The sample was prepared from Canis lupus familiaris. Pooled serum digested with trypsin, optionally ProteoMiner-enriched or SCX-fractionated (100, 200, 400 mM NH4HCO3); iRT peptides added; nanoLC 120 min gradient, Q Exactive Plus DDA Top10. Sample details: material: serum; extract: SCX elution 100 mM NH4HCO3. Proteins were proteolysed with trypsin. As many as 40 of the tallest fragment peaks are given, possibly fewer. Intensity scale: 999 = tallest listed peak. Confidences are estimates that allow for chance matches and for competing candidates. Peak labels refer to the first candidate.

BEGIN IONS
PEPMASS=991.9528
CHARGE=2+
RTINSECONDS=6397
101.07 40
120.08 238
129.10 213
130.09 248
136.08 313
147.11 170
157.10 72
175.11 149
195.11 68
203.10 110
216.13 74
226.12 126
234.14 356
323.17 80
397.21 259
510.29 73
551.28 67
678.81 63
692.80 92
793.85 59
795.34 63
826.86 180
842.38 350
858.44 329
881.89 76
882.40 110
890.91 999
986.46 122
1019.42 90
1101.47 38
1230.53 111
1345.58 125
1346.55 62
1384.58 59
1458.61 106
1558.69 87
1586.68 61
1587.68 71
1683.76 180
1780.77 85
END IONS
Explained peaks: [(147.11, "y1"), (234.14, "y2"), (510.29, "y4"), (1101.47, "y9"), (1230.53, "y10"), (1345.58, "y11"), (793.85, "y13++"), (1683.76, "y14"), (842.38, "y14++"), (890.91, "y15++"), (203.10, "b2"), (397.21, "b4"), (1019.42, "b9"), (1586.68, "b14"), (129.10, "y1-H2O"), (130.09, "y1-NH3"), (216.13, "y2-H2O"), (881.89, "y15-H2O++"), (882.40, "y15-NH3++"), (175.11, "a2"), (195.11, "int PP"), (226.12, "int PQ"), (323.17, "int PPQ"), (551.28, "int PPQLD"), (101.07, "Q immonium"), (120.08, "F immonium"), (136.08, "Y immonium"), (1587.68, "b14 13C")]
Matches:
1. TTPPQLDEDGSYFLYSK with a sodium ion in place of a proton (+21.982 Da) (unlocalised) [0.90]